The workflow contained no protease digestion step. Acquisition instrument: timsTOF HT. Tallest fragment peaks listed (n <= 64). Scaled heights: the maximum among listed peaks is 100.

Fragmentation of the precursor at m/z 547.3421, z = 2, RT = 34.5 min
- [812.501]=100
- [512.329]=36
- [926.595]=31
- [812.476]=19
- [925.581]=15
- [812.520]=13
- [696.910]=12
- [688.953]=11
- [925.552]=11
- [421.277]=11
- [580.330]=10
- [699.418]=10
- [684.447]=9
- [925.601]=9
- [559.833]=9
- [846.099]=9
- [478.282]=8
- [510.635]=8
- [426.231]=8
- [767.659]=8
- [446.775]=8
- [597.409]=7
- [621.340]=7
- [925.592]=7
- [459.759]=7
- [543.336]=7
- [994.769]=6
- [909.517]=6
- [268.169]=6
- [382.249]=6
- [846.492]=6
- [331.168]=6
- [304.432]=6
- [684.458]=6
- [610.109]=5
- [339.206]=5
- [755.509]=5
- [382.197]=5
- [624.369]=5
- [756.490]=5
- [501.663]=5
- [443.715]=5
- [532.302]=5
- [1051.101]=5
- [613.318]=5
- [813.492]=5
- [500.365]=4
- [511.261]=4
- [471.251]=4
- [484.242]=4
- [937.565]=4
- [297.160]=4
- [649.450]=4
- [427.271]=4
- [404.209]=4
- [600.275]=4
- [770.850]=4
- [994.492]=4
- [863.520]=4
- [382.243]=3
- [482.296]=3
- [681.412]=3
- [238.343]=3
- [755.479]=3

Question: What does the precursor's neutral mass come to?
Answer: Neutral mass: 1092.670 Da; formula: (m/z − 1.00728) × 2.

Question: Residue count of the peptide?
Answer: The peptide is 11 residues long.

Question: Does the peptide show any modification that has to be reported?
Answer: No reportable modification.

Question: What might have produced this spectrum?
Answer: APLGASPRLVL (99%)

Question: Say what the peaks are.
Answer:
268.17 → internal-PLG
339.21 → b4
500.37 → y4
597.41 → y5
684.45 → y6
755.48 → y7
812.50 → y8
846.49 → b9-NH3
863.52 → b9
925.58 → y9

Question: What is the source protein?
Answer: Phosphomevalonate kinase (Pmvk, Q9D1G2), residues 2 to 12.

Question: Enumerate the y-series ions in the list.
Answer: y4, y5, y6, y7, y8 and y9.

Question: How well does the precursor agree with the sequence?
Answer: Theoretical m/z = 547.3400, thus error = +3.8 ppm.